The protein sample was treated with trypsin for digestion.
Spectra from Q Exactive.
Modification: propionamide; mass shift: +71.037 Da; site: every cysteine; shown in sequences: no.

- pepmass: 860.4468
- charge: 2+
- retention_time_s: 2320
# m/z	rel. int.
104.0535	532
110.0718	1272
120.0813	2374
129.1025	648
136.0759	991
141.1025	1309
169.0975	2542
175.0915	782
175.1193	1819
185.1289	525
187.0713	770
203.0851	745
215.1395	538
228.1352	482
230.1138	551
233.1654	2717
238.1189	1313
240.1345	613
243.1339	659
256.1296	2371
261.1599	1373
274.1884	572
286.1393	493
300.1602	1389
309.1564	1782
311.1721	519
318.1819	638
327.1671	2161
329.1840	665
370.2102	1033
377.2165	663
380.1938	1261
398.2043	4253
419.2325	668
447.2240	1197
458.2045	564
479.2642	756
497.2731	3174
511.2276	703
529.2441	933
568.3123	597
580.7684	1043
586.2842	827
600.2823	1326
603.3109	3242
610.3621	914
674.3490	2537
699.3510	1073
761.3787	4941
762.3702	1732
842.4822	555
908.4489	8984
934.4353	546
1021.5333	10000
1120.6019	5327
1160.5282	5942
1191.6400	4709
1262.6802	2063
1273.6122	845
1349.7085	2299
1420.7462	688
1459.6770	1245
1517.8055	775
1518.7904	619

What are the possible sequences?
MAPASAAVIFSAPETTR
P(correct): 90%

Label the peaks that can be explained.
104.0535 (imm M), 120.0813 (imm F), 141.1025 (int AP-CO), 169.0975 (int AP), 175.0915 (a2), 175.1193 (y1), 203.0851 (b2), 230.1138 (int ASA), 233.1654 (int IF-CO), 238.1189 (int PAS-H2O), 240.1345 (int APA), 256.1296 (int PAS), 261.1599 (int IF), 327.1671 (int APAS), 329.1840 (int SAAV), 377.2165 (y3), 398.2043 (int PASAA), 419.2325 (int IFSA), 458.2045 (b5), 497.2731 (int PASAAV), 529.2441 (b6), 586.2842 (y5-NH3), 600.2823 (b7), 603.3109 (y5), 674.3490 (y6), 699.3510 (b8), 761.3787 (y7), 908.4489 (y8), 1021.5333 (y9), 1120.6019 (y10), 1191.6400 (y11), 1262.6802 (y12), 1349.7085 (y13), 1420.7462 (y14), 1517.8055 (y15)

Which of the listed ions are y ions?
y1, y3, y5, y6, y7, y8, y9, y10, y11, y12, y13, y14 and y15.

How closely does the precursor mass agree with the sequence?
Theoretical m/z = 860.4404, thus error = +7.5 ppm.